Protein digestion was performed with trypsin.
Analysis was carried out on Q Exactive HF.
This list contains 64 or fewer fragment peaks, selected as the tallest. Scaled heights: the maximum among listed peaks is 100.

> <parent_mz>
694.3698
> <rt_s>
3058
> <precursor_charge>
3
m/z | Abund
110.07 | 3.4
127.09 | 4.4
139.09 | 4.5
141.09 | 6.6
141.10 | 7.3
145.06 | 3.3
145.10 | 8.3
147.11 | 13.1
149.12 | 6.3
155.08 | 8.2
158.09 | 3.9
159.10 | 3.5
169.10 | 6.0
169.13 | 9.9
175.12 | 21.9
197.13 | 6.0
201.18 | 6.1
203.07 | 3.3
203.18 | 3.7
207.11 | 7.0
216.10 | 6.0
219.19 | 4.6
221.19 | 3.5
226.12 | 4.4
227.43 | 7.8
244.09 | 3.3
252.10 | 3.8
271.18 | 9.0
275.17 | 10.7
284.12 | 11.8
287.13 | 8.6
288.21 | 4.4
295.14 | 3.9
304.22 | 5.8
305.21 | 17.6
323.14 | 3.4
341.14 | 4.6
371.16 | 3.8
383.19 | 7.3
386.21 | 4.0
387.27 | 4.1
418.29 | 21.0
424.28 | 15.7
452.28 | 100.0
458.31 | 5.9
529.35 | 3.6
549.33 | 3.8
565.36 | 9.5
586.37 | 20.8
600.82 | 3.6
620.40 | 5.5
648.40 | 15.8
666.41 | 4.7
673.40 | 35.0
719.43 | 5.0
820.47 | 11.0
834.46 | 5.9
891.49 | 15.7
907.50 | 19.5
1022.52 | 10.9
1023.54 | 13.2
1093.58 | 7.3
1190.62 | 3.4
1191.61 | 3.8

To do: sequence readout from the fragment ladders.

The precursor appears at m/z 694.3698 with charge 3+; its neutral mass is 2080.088 Da.

y series, C-terminal residue first, counted from water plus a proton (19.018):
y1 175.12: +156.10 = R
y2 288.21: +113.09 = L/I
y3 387.27: +99.06 = V
y4 458.31: +71.04 = A
y5 529.35: +71.04 = A
y6 586.37: +57.02 = G
y7 673.40: +87.03 = S
y8 820.47: +147.07 = F
y9 907.50: +87.03 = S
y10 1022.52: +115.02 = D
y11 1093.58: +71.06 = A
y12 1190.62: +97.04 = P
Interval from the last y ion to the full peptide (MH+): 890.47 = unidentified residues

b ions: N-terminus first, starting mass one proton (1.007):
b1 452.28: +451.27 = F with the terminal +304.21
b2 549.33: +97.05 = P
b3 648.40: +99.07 = V
b4 719.43: +71.03 = A
b5 834.46: +115.03 = D
b6 891.49: +57.03 = G

The peptide comes out as [iTRAQ8plex]-FPVADGPADSFSGAAVLR, calculated mass 2080.090 Da. These steps cannot tell L from I.

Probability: 0.99
Matched peaks: [(175.12, "y_1 +R"), (288.21, "y_2 +L"), (387.27, "y_3 +V"), (458.31, "y_4 +A"), (529.35, "y_5 +A"), (586.37, "y_6 +G"), (673.40, "y_7 +S"), (820.47, "y_8 +F"), (907.50, "y_9 +S"), (1022.52, "y_10 +D"), (1093.58, "y_11 +A"), (1190.62, "y_12 +P"), (452.28, "b_1 +[iTRAQ8plex]-F"), (549.33, "b_2 +P"), (648.40, "b_3 +V"), (719.43, "b_4 +A"), (834.46, "b_5 +D"), (891.49, "b_6 +G"), (158.09, "y_1-17"), (271.18, "y_2-17"), (424.28, "a_1"), (620.40, "a_3"), (127.09, "internal GP-28"), (141.10, "internal PA-28"), (145.06, "internal SG"), (155.08, "internal GP"), (169.10, "internal PA"), (169.13, "internal PV-28"), (197.13, "internal PV"), (203.07, "internal DS"), (216.10, "internal SGA"), (226.12, "internal GPA"), (244.09, "internal ADG"), (284.12, "internal PAD"), (287.13, "internal SGAA"), (341.14, "internal ADGP"), (371.16, "internal PADS"), (383.19, "internal PVAD"), (1191.61, "y_12+i")]